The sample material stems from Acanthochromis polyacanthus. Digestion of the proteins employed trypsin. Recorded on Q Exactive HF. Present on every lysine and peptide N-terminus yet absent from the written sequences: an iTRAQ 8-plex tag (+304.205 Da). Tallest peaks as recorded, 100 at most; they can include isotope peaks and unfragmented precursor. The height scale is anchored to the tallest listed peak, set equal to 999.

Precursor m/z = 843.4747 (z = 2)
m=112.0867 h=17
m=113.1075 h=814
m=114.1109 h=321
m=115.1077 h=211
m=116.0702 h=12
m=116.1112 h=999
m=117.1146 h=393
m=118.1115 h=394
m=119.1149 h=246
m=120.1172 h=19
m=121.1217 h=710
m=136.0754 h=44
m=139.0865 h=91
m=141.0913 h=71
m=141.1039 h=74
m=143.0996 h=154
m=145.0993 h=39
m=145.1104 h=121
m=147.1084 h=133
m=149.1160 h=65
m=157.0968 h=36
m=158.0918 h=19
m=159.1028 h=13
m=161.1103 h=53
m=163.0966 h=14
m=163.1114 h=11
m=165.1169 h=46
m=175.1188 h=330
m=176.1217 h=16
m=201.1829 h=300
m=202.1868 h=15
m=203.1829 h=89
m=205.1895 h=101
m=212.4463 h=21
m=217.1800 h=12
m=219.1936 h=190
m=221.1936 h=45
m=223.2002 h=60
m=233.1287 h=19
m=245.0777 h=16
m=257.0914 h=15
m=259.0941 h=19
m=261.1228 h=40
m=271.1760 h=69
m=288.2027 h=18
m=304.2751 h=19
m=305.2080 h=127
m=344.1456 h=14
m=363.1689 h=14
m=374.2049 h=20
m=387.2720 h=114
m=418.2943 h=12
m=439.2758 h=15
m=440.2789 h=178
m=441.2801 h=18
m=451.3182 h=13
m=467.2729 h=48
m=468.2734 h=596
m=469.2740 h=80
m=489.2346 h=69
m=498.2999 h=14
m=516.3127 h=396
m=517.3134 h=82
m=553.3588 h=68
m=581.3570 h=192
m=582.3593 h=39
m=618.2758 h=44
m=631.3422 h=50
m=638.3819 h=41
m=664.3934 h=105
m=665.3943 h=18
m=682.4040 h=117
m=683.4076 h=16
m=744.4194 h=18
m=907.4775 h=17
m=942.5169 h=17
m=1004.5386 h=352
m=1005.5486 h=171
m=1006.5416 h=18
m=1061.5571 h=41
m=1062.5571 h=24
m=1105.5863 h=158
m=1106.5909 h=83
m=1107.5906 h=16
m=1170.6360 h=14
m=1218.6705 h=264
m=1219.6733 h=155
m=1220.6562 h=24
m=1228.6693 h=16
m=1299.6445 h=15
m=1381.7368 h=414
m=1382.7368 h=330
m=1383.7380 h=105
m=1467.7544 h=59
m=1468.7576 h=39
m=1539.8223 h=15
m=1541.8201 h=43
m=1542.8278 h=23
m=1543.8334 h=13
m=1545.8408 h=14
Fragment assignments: tag reporter at 116.1112 | tag reporter at 113.1075 | tag reporter at 121.1217 | b1 at 468.2734 | y4 at 516.3127 | tag reporter at 118.1115 | tag reporter at 117.1146 | y8 at 1004.5386 | y1 at 175.1188 | tag reporter at 114.1109 | y10 at 1218.6705 | tag reporter at 119.1149 | tag reporter at 115.1077 | b2 at 581.3570 | a1 at 440.2789 | y8 13C at 1005.5486 | y9 at 1105.5863 | y10 13C at 1219.6733 | b3 at 682.4040 | y3 at 387.2720 | b3-H2O at 664.3934 | y9 13C at 1106.5909 | y4 13C at 517.3134 | b1 13C at 469.2740 | internal PYLD at 489.2346 | y2-NH3 at 271.1760 | a2 at 553.3588 | y5 at 631.3422 | internal PYLDE at 618.2758 | immonium Y at 136.0754 | internal PY at 261.1228 | b2 13C at 582.3593 | internal PYL at 374.2049 | tag reporter at 120.1172 | y1-NH3 at 158.0918 | internal PY-CO at 233.1287 | a1 13C at 441.2801 | y2 at 288.2027 | b3-H2O 13C at 665.3943 | y6 at 744.4194 | b5 at 942.5169 | immonium R-NH3 at 112.0867 | y7 at 907.4775 | y1 13C at 176.1217 | y9 13C2 at 1107.5906 | internal DE at 245.0777 | b3 13C at 683.4076 | internal DEV at 344.1456 | y4-H2O at 498.2999 | b7 at 1170.6360
Leading candidate: YLTPYLDEVIR
P(correct): 99%
Modifications: only the fixed ones
Elemental formula: C72[13C]7H124N17[15N]O22
Theoretical neutral mass: 1684.9343 Da
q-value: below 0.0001
Source protein: Cytochrome b-c1 complex subunit 7 (A0A3Q1GMC5)
Protein positions: 89-99
Species: Acanthochromis polyacanthus
Measured neutral mass: 1684.935 Da
Stretches of unproven order: none